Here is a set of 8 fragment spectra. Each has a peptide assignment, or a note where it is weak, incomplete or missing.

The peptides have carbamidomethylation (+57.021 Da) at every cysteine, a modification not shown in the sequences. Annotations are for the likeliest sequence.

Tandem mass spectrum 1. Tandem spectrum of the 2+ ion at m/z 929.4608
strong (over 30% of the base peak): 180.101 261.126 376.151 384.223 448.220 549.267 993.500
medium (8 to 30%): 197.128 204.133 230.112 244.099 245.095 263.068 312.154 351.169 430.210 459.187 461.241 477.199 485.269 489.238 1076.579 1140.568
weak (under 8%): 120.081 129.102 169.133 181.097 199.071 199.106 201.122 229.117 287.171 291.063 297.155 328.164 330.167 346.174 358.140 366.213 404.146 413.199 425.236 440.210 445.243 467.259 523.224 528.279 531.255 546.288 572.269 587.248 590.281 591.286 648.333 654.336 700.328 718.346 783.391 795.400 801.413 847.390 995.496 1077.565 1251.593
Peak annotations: no assignments
Candidate sequences: none found

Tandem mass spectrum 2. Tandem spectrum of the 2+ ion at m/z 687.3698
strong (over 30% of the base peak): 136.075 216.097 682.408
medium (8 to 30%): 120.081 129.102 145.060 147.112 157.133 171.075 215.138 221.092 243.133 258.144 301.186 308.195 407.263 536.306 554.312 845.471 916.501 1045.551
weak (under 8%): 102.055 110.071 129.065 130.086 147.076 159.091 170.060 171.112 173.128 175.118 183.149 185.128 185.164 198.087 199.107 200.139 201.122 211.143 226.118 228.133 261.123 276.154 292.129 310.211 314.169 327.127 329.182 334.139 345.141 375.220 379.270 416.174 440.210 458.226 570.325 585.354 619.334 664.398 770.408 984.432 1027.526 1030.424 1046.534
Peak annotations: no assignments
Candidate sequences: no peptide assigned

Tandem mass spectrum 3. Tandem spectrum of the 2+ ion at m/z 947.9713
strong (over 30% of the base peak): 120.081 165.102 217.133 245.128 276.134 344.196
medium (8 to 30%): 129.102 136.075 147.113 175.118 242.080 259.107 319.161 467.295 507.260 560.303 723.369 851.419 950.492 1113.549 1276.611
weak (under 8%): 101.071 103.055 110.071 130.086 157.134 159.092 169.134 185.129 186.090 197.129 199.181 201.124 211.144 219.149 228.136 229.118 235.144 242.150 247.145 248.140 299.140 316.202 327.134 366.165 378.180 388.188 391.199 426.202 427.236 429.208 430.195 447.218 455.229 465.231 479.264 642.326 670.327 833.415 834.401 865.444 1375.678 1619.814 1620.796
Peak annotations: no assignments
Candidate sequences: not identified

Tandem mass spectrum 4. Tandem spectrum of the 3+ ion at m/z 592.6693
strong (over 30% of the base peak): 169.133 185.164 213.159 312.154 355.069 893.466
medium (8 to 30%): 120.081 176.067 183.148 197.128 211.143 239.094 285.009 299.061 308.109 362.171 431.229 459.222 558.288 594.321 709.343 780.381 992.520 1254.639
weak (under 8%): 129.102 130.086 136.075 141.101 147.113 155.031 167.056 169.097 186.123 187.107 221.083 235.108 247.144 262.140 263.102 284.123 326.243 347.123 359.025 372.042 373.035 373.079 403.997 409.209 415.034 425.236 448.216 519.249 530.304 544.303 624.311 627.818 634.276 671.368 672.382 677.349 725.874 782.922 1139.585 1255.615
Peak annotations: no assignments
Candidate sequences: no confident match

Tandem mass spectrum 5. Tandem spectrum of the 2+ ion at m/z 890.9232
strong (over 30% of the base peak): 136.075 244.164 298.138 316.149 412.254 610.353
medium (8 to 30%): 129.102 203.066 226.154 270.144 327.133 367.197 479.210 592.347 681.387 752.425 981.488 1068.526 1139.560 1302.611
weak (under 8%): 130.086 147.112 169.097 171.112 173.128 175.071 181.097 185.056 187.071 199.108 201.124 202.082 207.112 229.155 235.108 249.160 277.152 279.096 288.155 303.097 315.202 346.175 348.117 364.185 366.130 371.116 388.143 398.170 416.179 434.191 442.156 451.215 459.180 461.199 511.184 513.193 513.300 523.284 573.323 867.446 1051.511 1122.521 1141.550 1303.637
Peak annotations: no assignments
Candidate sequences: no confident match

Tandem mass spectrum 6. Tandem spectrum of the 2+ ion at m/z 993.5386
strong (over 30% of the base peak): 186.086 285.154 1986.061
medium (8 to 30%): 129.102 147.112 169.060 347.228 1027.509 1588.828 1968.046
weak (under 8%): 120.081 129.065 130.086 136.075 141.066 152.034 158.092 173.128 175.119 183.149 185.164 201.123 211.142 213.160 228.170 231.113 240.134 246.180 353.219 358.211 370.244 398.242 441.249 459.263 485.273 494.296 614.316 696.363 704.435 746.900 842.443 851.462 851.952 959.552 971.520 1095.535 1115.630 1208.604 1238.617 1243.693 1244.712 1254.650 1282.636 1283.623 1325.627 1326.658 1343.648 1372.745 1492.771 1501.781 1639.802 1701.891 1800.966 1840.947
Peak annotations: 120.081 (Imm-F); 129.102 (y1-18); 130.086 (y1-17); 136.075 (Imm-Y); 147.112 (y1); 285.154 (b3); 370.244 (a4); 398.242 (b4); 614.316 (b6); 696.363 (b7-17); 842.443 (b8-18); 851.462 (y14(2+)); 1027.509 (b10-18); 1372.745 (y11); 1588.828 (y13); 1701.891 (y14); 1986.061 (precursor)
Candidate sequences:
#1 AVNLESVFQGDYKKLFK (20%)
#2 ANVLESVFQGDYKKLFK (15%)
#3 anything else (65%)
These differ by one swap of neighbours.

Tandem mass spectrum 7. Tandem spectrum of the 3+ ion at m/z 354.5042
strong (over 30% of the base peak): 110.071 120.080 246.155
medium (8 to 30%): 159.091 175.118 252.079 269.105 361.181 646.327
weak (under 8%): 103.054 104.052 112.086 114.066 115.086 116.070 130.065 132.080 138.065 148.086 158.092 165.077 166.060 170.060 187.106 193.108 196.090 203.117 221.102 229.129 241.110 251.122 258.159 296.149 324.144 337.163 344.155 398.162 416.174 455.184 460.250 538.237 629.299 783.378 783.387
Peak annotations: 104.052 (Imm-M); 110.071 (Imm-H); 112.086 (Imm-R-17); 120.080 (Imm-F); 158.092 (y1-17); 159.091 (Imm-W); 175.118 (y1); 229.129 (y2-17); 241.110 (int(MH-28)); 246.155 (y2); 251.122 (a2); 269.105 (int(MH)); 296.149 (int(HW-28)); 324.144 (int(HW)); 344.155 (y3-17); 361.181 (y3); 398.162 (b3-18); 416.174 (b3); 455.184 (int(MHW)); 460.250 (y4); 538.237 (int(HWVD)); 629.299 (y5-17); 646.327 (y5); 783.387 (y6)
Candidate sequences:
#1 FMHWVDAR (99%)
Formula: C49H68N14O11S
Error: -0.5 ppm
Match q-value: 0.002

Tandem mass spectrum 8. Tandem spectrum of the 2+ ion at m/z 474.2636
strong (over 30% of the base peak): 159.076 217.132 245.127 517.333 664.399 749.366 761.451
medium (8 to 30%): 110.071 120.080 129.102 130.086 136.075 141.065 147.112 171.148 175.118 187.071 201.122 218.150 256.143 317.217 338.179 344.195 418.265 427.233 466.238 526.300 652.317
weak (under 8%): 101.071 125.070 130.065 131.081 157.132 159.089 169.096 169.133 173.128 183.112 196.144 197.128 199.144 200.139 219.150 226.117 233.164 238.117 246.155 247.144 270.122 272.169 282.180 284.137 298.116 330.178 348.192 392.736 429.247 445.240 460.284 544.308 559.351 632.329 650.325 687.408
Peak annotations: 120.080 (Imm-F); 129.102 (y1-18); 130.086 (y1-17); 147.112 (y1); 159.076 (a2); 169.096 (int(AP)); 187.071 (b2); 200.139 (y2-18); 201.122 (y2-17); 217.132 (int(PF-28)); 218.150 (y2); 219.150 (int(FV-28)); 245.127 (int(PF)); 247.144 (int(FV)); 317.217 (y3); 330.178 (int(FVT-18)); 344.195 (int(PFV)); 348.192 (int(FVT)); 418.265 (y4); 445.240 (int(PFVT)); 517.333 (y5); 544.308 (int(PFVTV)); 664.399 (y6); 761.451 (y7)
Candidate sequences:
#1 DAPFVTVAK (99%)
Formula: C44H70N10O13
Error: +0.3 ppm
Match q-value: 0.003

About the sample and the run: Proteins were subjected to digestion with trypsin. The measurements were made on Q Exactive. Fragments with a clear isotope pattern were recalculated as singly charged ions.